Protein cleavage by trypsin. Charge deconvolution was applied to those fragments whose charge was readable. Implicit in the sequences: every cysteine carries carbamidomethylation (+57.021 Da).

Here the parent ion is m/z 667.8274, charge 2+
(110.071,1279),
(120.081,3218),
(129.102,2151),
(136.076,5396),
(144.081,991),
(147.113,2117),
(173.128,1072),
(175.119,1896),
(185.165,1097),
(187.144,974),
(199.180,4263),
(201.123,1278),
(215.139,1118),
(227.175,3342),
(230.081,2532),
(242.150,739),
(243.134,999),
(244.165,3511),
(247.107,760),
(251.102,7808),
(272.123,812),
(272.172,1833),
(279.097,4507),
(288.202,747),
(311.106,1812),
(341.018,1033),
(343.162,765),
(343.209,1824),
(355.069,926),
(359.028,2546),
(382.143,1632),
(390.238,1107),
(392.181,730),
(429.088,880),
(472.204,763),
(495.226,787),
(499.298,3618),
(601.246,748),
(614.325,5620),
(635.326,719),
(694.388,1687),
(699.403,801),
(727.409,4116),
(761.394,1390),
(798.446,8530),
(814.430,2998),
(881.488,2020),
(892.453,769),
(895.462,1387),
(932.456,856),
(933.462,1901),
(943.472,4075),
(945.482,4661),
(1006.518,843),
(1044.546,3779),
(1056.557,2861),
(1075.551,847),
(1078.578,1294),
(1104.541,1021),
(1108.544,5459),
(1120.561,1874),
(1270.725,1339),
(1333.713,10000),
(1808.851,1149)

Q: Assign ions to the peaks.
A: 147.113 -> y1, 244.165 -> y2, 699.403 -> y6, 814.430 -> y7, 943.472 -> y8, 1056.557 -> y9, 279.097 -> b2, 392.181 -> b3, 129.102 -> y1-H2O, 251.102 -> a2, 343.162 -> internal-DIN, 472.204 -> internal-EDIN, 136.076 -> imm. Y

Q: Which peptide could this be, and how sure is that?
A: DYLEDINEVPK 99%